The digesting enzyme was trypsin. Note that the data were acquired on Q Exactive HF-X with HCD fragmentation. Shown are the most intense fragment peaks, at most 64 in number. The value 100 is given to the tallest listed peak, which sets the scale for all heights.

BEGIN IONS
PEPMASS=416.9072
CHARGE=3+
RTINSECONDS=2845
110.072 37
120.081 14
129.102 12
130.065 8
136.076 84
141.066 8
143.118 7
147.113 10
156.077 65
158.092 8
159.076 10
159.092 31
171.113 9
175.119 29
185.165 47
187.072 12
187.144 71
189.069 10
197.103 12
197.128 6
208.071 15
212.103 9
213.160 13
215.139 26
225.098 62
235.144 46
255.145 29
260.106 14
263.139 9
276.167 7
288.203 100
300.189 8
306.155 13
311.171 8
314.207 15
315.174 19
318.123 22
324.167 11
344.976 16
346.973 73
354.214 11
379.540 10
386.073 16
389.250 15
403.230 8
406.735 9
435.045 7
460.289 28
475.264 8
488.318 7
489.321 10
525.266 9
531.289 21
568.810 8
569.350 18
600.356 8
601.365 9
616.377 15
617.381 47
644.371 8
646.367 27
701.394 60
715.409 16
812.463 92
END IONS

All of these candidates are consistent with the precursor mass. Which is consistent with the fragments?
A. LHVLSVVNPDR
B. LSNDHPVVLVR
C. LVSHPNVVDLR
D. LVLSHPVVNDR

C, that is, LVSHPNVVDLR. In terms of matched b and y ions, the counts are 1 for A, 1 for B, 10 for C and 2 for D.

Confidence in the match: secure
Annotated peaks: y1 = 175.119 | y2 = 288.203 | y3 = 403.230 | y5 = 601.365 | y6 = 715.409 | y7 = 812.463 | y7++ = 406.735 | y8++ = 475.264 | b2 = 213.160 | b3 = 300.189 | y1-NH3 = 158.092 | a2 = 185.165 | int. VSH-H2O = 306.155 | int. PNV = 311.171 | int. VSH = 324.167 | int. PNVVD = 525.266 | imm(H) = 110.072